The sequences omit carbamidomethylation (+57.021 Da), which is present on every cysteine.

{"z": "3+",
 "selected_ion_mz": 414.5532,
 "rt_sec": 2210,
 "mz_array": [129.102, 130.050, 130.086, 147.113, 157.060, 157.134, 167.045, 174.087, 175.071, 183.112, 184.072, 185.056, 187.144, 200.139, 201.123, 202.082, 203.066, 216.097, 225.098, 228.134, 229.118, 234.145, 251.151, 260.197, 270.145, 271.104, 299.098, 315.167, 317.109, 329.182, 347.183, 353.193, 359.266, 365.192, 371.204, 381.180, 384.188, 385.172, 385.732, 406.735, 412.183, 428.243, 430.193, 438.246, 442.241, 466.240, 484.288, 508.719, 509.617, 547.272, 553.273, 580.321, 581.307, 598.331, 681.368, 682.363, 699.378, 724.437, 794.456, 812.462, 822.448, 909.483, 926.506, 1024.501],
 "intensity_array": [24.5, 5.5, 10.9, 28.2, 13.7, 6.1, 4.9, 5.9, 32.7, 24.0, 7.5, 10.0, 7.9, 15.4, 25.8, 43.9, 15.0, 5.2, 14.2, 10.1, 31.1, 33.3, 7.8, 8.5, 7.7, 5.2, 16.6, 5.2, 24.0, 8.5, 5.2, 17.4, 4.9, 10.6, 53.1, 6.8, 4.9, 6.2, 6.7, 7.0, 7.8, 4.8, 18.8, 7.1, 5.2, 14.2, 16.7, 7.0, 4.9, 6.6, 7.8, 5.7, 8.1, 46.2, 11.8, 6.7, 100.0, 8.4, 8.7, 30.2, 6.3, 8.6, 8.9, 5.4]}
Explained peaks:
y1 147.113
y2 234.145
y3 371.204
y4 484.288
y5 598.331
y6 699.378
y7 812.462
y7(2+) 406.735
y8 926.506
b2 229.118
b4 430.193
y1-H2O 129.102
y1-NH3 130.086
y3-H2O 353.193
y5-H2O 580.321
y5-NH3 581.307
y6-H2O 681.368
y7-H2O 794.456
y8-NH3 909.483
b4-H2O 412.183
a2 201.123
internal SN-CO 174.087
internal DS-CO 175.071
internal SN-H2O 184.072
internal DS-H2O 185.056
internal NL-CO 200.139
internal SN 202.082
internal DS 203.066
internal TN 216.097
internal HS 225.098
internal NL 228.134
internal IH 251.151
internal DSN-H2O 299.098
internal SNL 315.167
internal DSN 317.109
internal NLT 329.182
internal NIH 365.192
internal TNIH 466.240
Putative peptide: IDSNLTNIHSK
Assignment confidence: very strong, 99%
Not ruled out: -
Modified residues: none | Elemental formula: C52H88N16O19 | Calculated monoisotopic mass: 1240.6412 Da | Intensity explained: 80% | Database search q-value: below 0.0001 | Source protein: Uncharacterized protein LOC113496305 (LOC113496305, A0A7E5VSC8) | Taxon: Trichoplusia ni | Stretches of unproven order: I1-D2

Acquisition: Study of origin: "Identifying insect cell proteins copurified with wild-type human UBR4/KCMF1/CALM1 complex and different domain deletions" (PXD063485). Derived from Trichoplusia ni. Recorded for this sample: strain: High Five cells; material: purified recombinant human UBR4/KCMF1/CALM1 complex with copurified insect proteins; extract: HisTrap affinity and size-exclusion purification. Proteins were cut into peptides with trypsin. How were the spectra acquired? On Orbitrap Exploris 480, using HCD.